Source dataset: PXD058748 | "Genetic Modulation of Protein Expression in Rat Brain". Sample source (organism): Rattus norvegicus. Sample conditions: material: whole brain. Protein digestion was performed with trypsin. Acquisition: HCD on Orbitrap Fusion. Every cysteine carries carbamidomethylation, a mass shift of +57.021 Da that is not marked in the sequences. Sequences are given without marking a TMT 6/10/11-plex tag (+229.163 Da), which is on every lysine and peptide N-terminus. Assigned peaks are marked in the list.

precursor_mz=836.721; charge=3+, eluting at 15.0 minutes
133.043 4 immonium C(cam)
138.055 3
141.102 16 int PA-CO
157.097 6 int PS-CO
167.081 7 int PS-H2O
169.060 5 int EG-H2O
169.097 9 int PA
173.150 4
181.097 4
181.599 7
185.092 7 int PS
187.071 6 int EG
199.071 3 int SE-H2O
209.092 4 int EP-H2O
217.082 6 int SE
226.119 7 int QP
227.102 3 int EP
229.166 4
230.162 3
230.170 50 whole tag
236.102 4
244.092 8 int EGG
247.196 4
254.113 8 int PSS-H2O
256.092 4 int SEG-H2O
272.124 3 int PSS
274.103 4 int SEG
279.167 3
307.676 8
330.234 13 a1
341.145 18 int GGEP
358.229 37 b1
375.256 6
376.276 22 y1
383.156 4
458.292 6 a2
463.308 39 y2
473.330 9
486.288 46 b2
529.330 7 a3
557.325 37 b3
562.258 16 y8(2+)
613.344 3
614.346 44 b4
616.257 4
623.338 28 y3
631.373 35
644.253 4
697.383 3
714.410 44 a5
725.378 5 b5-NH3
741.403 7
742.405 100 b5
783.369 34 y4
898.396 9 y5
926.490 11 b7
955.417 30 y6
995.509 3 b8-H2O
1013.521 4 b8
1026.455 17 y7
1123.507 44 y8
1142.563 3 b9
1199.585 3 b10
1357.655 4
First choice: QQAGQPSSEGGEPAGDCCSK (prob. 99%)
Calculated monoisotopic mass: 2507.1422 Da | Matched intensity: 86% | Cleavages seen: 17 of 19 | Organism: Rattus norvegicus | Order taken from the database: P6-S7, G11-E12